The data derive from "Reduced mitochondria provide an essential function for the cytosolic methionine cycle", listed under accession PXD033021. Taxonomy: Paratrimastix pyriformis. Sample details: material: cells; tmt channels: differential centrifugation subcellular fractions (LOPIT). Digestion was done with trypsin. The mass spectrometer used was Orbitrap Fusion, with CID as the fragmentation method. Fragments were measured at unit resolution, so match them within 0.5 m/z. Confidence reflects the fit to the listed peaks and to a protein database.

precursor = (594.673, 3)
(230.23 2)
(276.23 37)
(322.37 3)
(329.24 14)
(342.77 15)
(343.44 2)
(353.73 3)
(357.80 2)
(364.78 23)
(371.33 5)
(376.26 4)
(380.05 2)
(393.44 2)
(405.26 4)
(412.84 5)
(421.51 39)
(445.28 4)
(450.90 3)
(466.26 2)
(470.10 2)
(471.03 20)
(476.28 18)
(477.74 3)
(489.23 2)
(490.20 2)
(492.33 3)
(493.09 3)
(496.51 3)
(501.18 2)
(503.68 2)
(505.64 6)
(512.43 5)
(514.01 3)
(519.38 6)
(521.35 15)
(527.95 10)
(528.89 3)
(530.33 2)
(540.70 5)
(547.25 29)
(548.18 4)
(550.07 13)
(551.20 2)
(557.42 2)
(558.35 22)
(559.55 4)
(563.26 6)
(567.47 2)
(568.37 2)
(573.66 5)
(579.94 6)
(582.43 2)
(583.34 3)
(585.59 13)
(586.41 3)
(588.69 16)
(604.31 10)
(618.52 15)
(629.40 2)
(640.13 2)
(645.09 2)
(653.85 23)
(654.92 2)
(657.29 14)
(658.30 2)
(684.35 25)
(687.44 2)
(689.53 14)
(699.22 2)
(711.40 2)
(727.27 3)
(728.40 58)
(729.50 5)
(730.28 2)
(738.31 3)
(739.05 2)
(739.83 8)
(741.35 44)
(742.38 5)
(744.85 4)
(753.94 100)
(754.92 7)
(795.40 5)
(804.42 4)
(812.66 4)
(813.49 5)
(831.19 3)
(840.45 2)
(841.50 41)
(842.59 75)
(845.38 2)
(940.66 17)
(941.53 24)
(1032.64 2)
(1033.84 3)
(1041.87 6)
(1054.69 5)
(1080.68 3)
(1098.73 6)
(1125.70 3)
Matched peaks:
276.23,y2
405.26,y3
476.28,y4
547.25,y5
684.35,y6
342.77,y6^2+
741.35,y7
371.33,y7^2+
842.59,y8
941.53,y9
527.95,y10^2+
1125.70,y11
563.26,y11^2+
445.28,b2
558.35,b3
657.29,b4
329.24,b4^2+
728.40,b5
364.78,b5^2+
841.50,b6
940.66,b7
471.03,b7^2+
521.35,b8^2+
1098.73,b9
550.07,b9^2+
618.52,b10^2+
653.85,b11^2+
689.53,b12^2+
753.94,b13^2+
804.42,b14^2+
1080.68,b9-H2O
421.51,y8^2+ or b6^2+
604.31,y12-NH3^2+ or y12-H2O^2+
588.69,prec-H2O^3+
548.18,y5 13C
658.30,b4 13C
729.50,b5 13C
742.38,y7 13C
Best hit: (tmt)-TNIVALVTGHAAETR [high, 99%]
Modified residues: a TMT 6/10/11-plex tag on the N-terminus; Monoisotopic mass: 1780.9998 Da; Explained intensity: 79%; Residues the ladder does not order: T1-N2